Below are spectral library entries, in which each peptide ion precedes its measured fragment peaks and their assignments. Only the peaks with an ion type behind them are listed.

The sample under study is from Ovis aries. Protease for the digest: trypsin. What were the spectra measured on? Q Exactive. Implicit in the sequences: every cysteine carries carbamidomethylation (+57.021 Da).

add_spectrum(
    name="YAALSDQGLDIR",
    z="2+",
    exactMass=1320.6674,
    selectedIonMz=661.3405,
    mz_array=np.array([101.071,112.088,136.076,143.118,157.134,171.113,173.129,175.119,183.113,185.128,201.123,207.113,235.108,244.092,288.203,306.145,403.233,573.337,683.386,684.369,701.393,799.389,816.420,886.425,903.453,1016.535,1087.569]),
    intensity_array=np.array([21,5,83,9,17,6,9,40,6,11,11,58,100,5,98,51,6,21,7,21,48,6,26,16,99,35,35]),
    annotation=["imm. Q","imm. R-NH3","imm. Y","internal-GL-CO","internal-AL-CO","internal-GL","internal-LS-CO","y1","internal-LS-H2O","internal-AL","internal-LS","a2","b2","internal-DQ","y2","b3","y3","y5","y6-H2O","y6-NH3","y6","y7-NH3","y7","y8-NH3","y8","y9","y10"]
)
How sure: 0.99